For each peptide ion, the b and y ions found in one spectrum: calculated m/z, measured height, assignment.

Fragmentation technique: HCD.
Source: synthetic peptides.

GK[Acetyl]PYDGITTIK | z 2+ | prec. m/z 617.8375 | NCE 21
228.134 = 509 (b2),
504.274 = 430 (y9 2+),
632.398 = 20 (y6),
747.425 = 20 (y7),
910.488 = 20 (y8),
1007.541 = 999 (y9)

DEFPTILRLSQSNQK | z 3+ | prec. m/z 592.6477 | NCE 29
147.113 = 20 (y1),
245.077 = 340 (b2),
392.145 = 30 (b3),
476.246 = 20 (y4),
537.307 = 30 (y9 2+),
593.849 = 50 (y10 2+),
644.373 = 130 (y11 2+),
691.337 = 10 (y6),
692.899 = 999 (y12 2+),
766.433 = 290 (y13 2+)

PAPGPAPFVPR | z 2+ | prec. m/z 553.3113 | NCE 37
169.097 = 300 (b2),
175.119 = 30 (y1),
266.150 = 10 (b3),
272.172 = 130 (y2),
308.184 = 549 (y5 2+),
323.171 = 230 (b4),
343.703 = 30 (y6 2+),
371.240 = 60 (y3),
392.229 = 110 (y7 2+),
420.740 = 20 (y8 2+),
469.266 = 120 (y9 2+),
504.785 = 10 (y10 2+),
518.309 = 90 (y4),
615.361 = 999 (y5),
686.398 = 150 (y6),
783.451 = 250 (y7),
840.473 = 460 (y8),
937.525 = 250 (y9),
1008.562 = 30 (y10)